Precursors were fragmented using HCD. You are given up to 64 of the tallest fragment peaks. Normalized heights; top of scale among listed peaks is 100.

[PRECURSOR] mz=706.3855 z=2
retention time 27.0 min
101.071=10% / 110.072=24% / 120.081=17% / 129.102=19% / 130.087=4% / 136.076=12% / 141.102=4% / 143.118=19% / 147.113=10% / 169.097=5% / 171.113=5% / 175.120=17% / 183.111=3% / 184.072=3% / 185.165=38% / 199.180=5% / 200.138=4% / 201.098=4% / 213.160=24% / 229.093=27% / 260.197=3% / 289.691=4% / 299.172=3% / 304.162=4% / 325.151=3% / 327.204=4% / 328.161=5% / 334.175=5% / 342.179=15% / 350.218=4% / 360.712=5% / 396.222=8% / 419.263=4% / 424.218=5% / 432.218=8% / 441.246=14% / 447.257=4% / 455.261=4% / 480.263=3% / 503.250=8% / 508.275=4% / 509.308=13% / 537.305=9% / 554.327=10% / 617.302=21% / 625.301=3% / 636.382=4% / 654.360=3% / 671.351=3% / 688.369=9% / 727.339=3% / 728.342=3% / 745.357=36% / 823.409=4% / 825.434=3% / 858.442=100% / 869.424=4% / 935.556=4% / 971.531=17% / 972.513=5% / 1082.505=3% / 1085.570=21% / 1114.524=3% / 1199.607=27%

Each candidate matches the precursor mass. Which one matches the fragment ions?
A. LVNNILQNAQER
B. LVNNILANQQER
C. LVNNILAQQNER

Select A (LVNNILQNAQER).

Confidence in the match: 99%
Annotated peaks: 858.442 y(7), 185.165 a(2), 745.357 y(6), 1199.607 y(10), 229.093 int(NN), 213.160 b(2), 617.302 y(5), 1085.570 y(9), 971.531 y(8), 175.120 y(1), 342.179 int(NNI), 441.246 b(4), 554.327 b(5), 101.071 Q immonium, 537.305 b(5)-NH3, 503.250 y(4), 432.218 y(3), 328.161 int(VNN), 424.218 b(4)-NH3, 304.162 y(2), 201.098 int(NN-CO), 327.204 b(3), 455.261 int(NNIL), 728.342 y(6)-NH3, 727.339 y(6)-H2O